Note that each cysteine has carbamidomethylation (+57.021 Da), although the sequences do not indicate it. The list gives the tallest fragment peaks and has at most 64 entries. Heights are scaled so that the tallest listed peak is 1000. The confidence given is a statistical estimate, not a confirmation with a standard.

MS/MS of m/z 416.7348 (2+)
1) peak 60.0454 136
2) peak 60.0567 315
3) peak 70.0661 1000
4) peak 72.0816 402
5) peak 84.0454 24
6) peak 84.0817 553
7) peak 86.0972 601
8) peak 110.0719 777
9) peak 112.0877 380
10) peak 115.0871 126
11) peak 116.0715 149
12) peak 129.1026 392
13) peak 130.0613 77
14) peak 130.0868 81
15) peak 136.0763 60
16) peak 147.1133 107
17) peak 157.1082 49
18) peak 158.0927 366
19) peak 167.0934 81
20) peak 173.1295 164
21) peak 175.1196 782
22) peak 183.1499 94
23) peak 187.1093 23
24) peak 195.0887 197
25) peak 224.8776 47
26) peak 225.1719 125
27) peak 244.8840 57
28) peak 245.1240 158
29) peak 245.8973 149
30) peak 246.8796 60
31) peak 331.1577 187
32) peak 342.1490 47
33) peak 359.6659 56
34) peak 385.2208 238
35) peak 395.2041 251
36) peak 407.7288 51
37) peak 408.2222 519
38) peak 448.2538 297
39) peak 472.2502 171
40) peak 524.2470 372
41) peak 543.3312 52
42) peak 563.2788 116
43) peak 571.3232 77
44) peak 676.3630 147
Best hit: RLDSVSR (99%)
PTMs: none
Molecular formula: C33H61N13O12
Precursor error: -1.5 ppm
Cleavages seen: 6 of 6
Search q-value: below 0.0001
Peak assignments:
y1 175.12
y4 448.25
y5 563.28
y6 676.36
b3 385.22
b4 472.25
b5 571.32
y1-H2O 157.11
y1-NH3 158.09
y2-NH3 245.12
p-H2O^2 407.73
p-NH3^2 408.22
S immonium 60.05
V immonium 72.08
L/I immonium 86.10
R-NH3 immonium 112.09

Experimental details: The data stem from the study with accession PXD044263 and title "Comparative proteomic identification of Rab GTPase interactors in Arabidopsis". Species: Arabidopsis thaliana. Sample conditions: strain: Col-0; material: roots; treatment: naphthyl acetic acid; dose: 5 µM; time: 3 days after treatment (17 days growth); medium: 0.3x Murashige and Skoog, 1% sucrose, liquid; extract: anti-GFP co-immunoprecipitation of crosslinked microsomes. Digestion enzyme: trypsin. Instrument | Q Exactive.